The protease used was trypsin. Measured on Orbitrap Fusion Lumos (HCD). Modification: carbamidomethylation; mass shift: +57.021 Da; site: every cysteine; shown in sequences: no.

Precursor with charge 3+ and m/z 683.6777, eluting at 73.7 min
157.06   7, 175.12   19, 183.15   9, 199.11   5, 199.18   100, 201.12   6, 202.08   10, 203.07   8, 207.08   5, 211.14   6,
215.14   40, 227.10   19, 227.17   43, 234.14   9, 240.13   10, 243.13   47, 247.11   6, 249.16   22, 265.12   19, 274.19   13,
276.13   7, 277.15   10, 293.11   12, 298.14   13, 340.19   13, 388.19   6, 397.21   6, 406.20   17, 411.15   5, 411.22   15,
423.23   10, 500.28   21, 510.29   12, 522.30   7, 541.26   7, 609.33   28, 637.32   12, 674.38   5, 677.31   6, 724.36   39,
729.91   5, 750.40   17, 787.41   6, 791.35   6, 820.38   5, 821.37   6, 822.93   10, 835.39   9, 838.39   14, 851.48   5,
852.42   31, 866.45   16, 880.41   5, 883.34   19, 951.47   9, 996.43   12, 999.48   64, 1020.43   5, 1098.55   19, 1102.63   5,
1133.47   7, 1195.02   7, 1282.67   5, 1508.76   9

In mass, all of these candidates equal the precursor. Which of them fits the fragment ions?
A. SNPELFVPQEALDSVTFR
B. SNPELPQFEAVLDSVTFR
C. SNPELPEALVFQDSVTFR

Answer: C (SNPELPEALVFQDSVTFR).

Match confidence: 99%
Peaks accounted for: 175.12 is y1, 202.08 is b2, 298.14 is internal-PEA, 340.19 is internal-PEL, 411.15 is b4-NH3, 411.22 is internal-LPEA, 423.23 is y3, 510.29 is internal-PEALV, 522.30 is y4, 541.26 is b5, 609.33 is y5, 637.32 is internal-PELPEA, 724.36 is y6, 820.38 is b8-H2O, 821.37 is b8-NH3, 835.39 is y7-NH3, 838.39 is b8, 852.42 is y7, 951.47 is b9, 999.48 is y8, 1098.55 is y9, 1282.67 is y11, 1508.76 is y13